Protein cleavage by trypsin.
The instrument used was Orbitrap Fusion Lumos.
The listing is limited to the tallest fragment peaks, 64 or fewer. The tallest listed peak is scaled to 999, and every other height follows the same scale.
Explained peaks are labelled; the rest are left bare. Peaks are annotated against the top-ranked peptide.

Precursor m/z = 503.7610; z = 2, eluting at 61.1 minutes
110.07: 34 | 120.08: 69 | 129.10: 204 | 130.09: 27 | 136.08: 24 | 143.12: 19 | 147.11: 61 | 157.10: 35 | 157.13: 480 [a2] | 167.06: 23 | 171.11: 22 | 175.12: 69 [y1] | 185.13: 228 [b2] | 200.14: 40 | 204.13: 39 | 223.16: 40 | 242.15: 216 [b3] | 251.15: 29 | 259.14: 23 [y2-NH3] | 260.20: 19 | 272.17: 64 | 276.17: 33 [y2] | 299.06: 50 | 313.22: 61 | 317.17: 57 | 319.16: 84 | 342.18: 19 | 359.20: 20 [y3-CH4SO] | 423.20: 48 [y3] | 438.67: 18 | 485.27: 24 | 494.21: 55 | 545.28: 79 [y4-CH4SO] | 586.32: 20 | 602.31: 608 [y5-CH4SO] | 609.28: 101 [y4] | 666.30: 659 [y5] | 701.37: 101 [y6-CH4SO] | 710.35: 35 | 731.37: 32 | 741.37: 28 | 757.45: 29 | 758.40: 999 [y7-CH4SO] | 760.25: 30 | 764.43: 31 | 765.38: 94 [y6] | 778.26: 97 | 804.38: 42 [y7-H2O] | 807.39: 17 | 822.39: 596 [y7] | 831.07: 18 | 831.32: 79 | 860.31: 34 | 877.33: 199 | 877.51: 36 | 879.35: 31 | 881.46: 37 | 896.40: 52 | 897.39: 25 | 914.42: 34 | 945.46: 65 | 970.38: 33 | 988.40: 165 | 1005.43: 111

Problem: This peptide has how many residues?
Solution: Peptide length = 9 residues.

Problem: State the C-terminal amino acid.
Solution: R, arginine.

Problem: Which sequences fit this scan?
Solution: ALGVGWM[+15.9949]TR [99%]